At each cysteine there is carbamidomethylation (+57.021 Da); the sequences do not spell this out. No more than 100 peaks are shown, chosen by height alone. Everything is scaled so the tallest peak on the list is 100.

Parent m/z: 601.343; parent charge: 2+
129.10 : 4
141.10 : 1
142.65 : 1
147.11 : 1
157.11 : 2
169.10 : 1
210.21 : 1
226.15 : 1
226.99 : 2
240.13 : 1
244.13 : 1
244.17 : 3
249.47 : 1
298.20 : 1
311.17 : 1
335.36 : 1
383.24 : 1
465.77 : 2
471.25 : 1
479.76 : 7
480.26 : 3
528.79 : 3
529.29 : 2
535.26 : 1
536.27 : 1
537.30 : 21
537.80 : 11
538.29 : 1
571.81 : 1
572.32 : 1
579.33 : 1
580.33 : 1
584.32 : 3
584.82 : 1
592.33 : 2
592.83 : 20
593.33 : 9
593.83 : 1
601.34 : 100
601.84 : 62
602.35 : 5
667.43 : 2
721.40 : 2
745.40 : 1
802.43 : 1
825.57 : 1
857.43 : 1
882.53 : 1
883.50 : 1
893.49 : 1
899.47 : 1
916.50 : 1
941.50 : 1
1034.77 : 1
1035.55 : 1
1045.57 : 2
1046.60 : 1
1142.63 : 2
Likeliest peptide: RYTNPIGRPK
Estimated confidence: 99%
Formula: C53H88N18O14 | Explained intensity: 77% | Source protein: Histone acetyltransferase KAT6A (KAT6A, Q92794) | Location: 330-339 | Organism: Homo sapiens | Measured neutral mass: 1200.671 Da
Fragment assignments:
precursor^2+	601.34
precursor^2+ isotope	601.84
precursor-NH3^2+	592.83
precursor-NH3^2+ isotope	593.33
b8^2+	479.76
precursor^2+ 2nd isotope	602.35
y1-H2O	129.10
b8^2+ isotope	480.26
y2	244.17
precursor-H2O^2+	592.33
y6	667.43
y9	1045.57
b8-NH3	941.50
b7	802.43
b4	535.26
y8	882.53
y1	147.11
y2-H2O	226.15
b6	745.40
b4 isotope	536.27
precursor-NH3^2+ 2nd isotope	593.83
b8-NH3^2+	471.25
y3-NH3	383.24

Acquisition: The sample under study is from Homo sapiens. Digestion of the proteins employed trypsin. Instrument = Orbitrap Exploris 480; fragmentation = HCD.